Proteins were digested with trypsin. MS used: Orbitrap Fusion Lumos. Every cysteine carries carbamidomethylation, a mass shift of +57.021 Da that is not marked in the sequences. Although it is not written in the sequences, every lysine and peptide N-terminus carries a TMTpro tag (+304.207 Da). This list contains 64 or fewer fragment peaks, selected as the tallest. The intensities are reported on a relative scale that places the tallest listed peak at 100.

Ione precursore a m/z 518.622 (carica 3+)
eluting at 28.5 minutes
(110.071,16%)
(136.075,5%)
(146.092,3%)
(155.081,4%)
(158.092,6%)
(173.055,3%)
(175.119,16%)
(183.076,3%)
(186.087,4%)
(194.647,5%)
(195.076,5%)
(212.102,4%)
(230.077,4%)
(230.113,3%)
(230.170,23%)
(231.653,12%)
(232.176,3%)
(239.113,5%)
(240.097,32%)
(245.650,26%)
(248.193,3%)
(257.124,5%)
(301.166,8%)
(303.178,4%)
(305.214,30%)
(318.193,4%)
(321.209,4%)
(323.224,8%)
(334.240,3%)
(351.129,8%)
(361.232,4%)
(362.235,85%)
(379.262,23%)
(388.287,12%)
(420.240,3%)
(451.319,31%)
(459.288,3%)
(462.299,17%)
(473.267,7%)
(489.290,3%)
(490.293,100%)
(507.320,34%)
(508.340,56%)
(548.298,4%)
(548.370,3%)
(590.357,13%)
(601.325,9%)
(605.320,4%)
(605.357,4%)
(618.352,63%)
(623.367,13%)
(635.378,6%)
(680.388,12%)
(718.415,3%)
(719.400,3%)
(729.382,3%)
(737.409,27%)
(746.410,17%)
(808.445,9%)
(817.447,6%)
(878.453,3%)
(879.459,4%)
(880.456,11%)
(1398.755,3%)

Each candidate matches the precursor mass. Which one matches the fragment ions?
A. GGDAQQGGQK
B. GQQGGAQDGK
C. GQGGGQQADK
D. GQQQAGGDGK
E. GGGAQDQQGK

Chosen: D (GQQQAGGDGK). The b and y ions that match come to 3 for A, 6 for B, 3 for C, 11 for D and 3 for E.

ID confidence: 99%
Matched peaks: 451.319 is y(1), 508.340 is y(2), 623.367 is y(3), 680.388 is y(4), 737.409 is y(5), 808.445 is y(6), 362.235 is b(1), 490.293 is b(2), 618.352 is b(3), 746.410 is b(4), 817.447 is b(5), 605.357 is y(3)-H2O, 303.178 is y(3)-H2O(2+), 719.400 is y(5)-H2O, 473.267 is b(2)-NH3, 601.325 is b(3)-NH3, 729.382 is b(4)-NH3, 334.240 is a(1), 462.299 is a(2), 590.357 is a(3), 718.415 is a(4), 173.055 is GD internal, 186.087 is AGG internal, 230.077 is GGD internal, 257.124 is QQ internal, 305.214 is cleaved tag